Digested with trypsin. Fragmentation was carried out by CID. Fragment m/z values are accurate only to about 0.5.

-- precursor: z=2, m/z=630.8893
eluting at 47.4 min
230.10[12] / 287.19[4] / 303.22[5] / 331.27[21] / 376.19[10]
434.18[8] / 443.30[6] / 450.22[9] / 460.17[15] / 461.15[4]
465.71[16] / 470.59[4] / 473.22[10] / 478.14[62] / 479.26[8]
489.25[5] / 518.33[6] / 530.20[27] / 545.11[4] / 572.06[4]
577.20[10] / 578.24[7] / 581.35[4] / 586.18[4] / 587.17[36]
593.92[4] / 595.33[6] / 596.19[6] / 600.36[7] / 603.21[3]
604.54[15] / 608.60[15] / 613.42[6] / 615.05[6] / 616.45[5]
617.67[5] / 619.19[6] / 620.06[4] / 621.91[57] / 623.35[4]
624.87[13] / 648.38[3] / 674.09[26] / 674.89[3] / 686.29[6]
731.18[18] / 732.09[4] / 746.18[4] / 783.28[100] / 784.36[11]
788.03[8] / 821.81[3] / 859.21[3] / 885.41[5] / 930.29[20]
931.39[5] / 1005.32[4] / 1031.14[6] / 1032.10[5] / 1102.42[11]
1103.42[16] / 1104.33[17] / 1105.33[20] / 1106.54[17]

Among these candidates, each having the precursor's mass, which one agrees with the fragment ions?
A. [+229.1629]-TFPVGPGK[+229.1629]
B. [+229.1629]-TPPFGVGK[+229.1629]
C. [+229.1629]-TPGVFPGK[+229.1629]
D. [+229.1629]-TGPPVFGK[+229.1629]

Pick A, [+229.1629]-TFPVGPGK[+229.1629].

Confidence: 99%
Peak identities:
783.28  y(6)
478.14  b(2)
621.91  prec-H2O^2
587.17  y(4)
530.20  y(3)
674.09  b(4)
331.27  b(1)
930.29  y(7)
731.18  b(5)
465.71  y(7)^2
460.17  b(2)-H2O
784.36  y(6) 13C
376.19  y(1)
450.22  a(2)
479.26  b(2) 13C
686.29  y(5)
885.41  b(7)
931.39  y(7) 13C
732.09  b(5) 13C
461.15  b(2)-H2O 13C
674.89  b(4) 13C